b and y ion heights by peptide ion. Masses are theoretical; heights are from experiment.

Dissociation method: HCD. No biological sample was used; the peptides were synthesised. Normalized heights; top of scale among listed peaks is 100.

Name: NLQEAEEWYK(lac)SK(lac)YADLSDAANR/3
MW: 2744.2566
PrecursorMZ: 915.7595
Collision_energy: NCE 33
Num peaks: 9
175.119 100 y1
228.134 40 b2
289.162 27 y2
356.193 52 b3
360.199 27 y3
431.236 50 y4
685.315 24 b6
814.358 27 b7
907.418 56 b13++

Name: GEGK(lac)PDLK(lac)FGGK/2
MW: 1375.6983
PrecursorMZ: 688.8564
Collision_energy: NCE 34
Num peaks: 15
147.113 3 y1
187.071 17 b2
204.134 2 y2
244.093 3 b3
261.156 7 y3
408.224 18 y4
444.209 5 b4
467.256 6 y8++
567.314 2 y9++
608.340 10 y5
721.424 13 y6
836.451 6 y7
933.504 100 y8
1133.620 1 y9
1190.642 3 y10

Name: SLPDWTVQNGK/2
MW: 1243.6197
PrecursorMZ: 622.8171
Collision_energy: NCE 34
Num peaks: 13
147.113 27 y1
201.123 38 b2
204.134 13 y2
298.176 3 b3
318.177 29 y3
446.236 41 y4
522.759 71 y9++
545.304 44 y5
599.282 6 b5
646.352 68 y6
832.431 94 y7
947.458 100 y8
1044.511 54 y9

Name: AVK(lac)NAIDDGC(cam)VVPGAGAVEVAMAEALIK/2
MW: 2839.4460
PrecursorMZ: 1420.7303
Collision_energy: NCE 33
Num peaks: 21
147.113 6 y1
260.197 9 y2
371.229 39 b3
373.281 6 y3
444.318 14 y4
485.272 21 b4
556.309 60 b5
573.361 10 y5
644.398 16 y6
669.393 18 b6
775.438 12 y7
784.420 5 b7
846.475 18 y8
945.544 8 y9
956.468 12 b9
1074.586 11 y10
1173.655 5 y11
1301.713 10 y13
1526.825 100 y16
1625.893 10 y17
1724.962 4 y18

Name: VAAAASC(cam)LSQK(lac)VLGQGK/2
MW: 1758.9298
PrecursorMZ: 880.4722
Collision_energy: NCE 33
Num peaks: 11
147.113 61 y1
171.113 73 b2
204.134 52 y2
242.150 100 b3
313.187 36 b4
389.214 84 y4
502.298 74 y5
601.367 30 y6
801.483 24 y7
1016.573 30 y9
1129.658 32 y10

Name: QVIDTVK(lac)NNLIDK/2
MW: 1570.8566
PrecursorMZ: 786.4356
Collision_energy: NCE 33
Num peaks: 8
147.113 100 y1
228.134 38 b2
262.140 9 y2
341.218 20 b3
375.224 42 y3
456.245 50 b4
557.293 31 b5
656.361 53 b6

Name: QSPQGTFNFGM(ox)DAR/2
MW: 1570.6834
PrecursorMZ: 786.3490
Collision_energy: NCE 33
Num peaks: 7
175.119 100 y1
216.098 43 b2
246.156 20 y2
313.151 34 b3
361.183 19 y3
441.209 45 b4
1326.542 23 b12

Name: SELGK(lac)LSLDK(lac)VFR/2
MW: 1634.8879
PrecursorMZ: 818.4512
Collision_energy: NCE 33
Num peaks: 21
175.119 13 y1
217.082 38 b2
322.187 13 y2
330.166 11 b3
387.187 4 b4
421.256 7 y3
425.245 1 y6++
525.303 1 y8++
587.304 7 b5
621.372 23 y4
625.361 1 y9++
700.388 2 b6
710.414 1 y11++
736.399 18 y5
787.420 1 b7
849.483 20 y6
936.515 100 y7
1049.599 86 y8
1249.715 13 y9
1306.737 41 y10
1419.821 8 y11